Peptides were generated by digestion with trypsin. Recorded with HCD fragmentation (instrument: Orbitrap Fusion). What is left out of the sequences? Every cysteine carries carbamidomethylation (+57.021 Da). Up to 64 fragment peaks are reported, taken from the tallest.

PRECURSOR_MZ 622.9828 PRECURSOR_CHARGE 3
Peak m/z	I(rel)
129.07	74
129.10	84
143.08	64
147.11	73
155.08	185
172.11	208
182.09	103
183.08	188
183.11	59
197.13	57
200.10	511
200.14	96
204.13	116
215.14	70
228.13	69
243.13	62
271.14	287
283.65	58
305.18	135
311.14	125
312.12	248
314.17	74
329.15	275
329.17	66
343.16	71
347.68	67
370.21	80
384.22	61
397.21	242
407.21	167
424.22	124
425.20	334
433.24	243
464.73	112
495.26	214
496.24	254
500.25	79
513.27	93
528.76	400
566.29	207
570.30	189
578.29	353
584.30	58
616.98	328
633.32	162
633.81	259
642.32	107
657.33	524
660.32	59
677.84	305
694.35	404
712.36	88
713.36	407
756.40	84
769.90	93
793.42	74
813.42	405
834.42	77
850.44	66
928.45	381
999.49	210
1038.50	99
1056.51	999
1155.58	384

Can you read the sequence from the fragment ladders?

Precursor (3+) at m/z 622.9828: neutral mass 1865.927 Da.

Here is the y series, read from the C-terminus and starting from water plus a proton (19.018):
y1 147.11: +128.09 = K
y2 204.13: +57.02 = G
y3 305.18: +101.05 = T
y 433.24: +128.06 = tentatively Q, or A + G, order unknown
y 570.30: +137.06 = H
y 657.33: +87.03 = S
y 756.40: +99.07 = V
y 813.42: +57.02 = G
y 928.45: +115.03 = D
y 999.49: +71.04 = A
y 1056.51: +57.02 = G
y 1155.58: +99.07 = V
Beyond the last y ion, up to the whole peptide (MH+): 711.35 = unidentified residues

b fragments, read from the N-terminus, starting with one proton (1.007):
b2 200.10: +199.09 = tentatively A + Q, order unknown
b3 329.15: +129.05 = E
b5 513.27: +184.12 = tentatively A + L/I, order unknown
b6 584.30: +71.03 = A
b7 712.36: +128.06 = Q

These steps get as far as <199.09>E<184.12>AQVGADGVSH<128.06>TGK, leaving the gaps open.

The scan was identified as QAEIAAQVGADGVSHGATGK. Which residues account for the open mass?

Gap 199.09 -> QA (199.096)
Gap 184.12 -> IA (184.121)
Gap 128.06 -> GA (128.059)
Whole peptide: calculated 1865.923 Da, measured 1865.927.

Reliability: 99%
Assigned peaks: 1056.51 y12, 657.33 y7, 200.10 b2, 713.36 y16^2, 813.42 y9, 694.35 b7-H2O, 528.76 y12^2, 1155.58 y13, 928.45 y10, 578.29 y13^2, 425.20 b4-NH3, 616.98 p-H2O^3, 677.84 y15^2, 271.14 int AAQ, 329.15 b3, 633.81 y14-NH3^2, 496.24 b5-NH3, 312.12 b3-NH3, 433.24 y5, 495.26 b5-H2O, 999.49 y11, 172.11 a2, 566.29 b6-H2O, 570.30 y6, 183.08 b2-NH3, 407.21 y9^2, 633.32 y14-H2O^2, 305.18 y3, 311.14 b3-H2O, 424.22 b4-H2O, 204.13 y2, 464.73 y10^2, 642.32 y14^2, 182.09 b2-H2O, 1038.50 y12-H2O, 200.14 int QV-CO, 769.90 y17^2, 513.27 b5, 712.36 b7, 129.10 y1-H2O, 756.40 y8, 370.21 int AAQV, 500.25 y11^2, 834.42 y18^2, 129.07 int GA, 793.42 b8-H2O, 314.17 int AEI, 147.11 y1, 343.16 int VGAD, 215.14 int EI-CO, 228.13 int QV, 329.17 y7^2, 850.44 b9-H2O, 143.08 int AA, 243.13 int EI, 384.22 int IAAQ, 584.30 b6